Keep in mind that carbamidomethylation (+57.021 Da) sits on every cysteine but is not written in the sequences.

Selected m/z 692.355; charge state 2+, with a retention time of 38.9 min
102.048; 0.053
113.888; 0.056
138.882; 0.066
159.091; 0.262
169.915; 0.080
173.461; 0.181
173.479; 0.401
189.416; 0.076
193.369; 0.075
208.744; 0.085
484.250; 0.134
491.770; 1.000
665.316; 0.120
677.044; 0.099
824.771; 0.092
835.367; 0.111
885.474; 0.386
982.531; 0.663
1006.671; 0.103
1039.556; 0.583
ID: SAWGPPENISVAR, fairly high, 90%
Elemental formula: C61H94N18O19 | Calculated mass: 1382.6943 Da | Neutral mass: 1382.695 Da | Residues the ladder does not order: S1-W3, P6-R13
Fragment matches:
491.770,y(9)^2+
982.531,y(9)
1039.556,y(10)
885.474,y(8)
159.091,immonium W

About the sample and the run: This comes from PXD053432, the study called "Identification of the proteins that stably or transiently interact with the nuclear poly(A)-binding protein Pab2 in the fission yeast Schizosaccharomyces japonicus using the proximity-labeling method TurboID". The sample was taken from Schizosaccharomyces japonicus. Sample conditions: material: vegetative cells; genotype: parental strain (untagged); treatment: no bait (parental control); extract: streptavidin enrichment of biotinylated proteins. Protein digestion was performed with trypsin. Fragmentation was carried out by HCD, with Orbitrap Fusion as the instrument.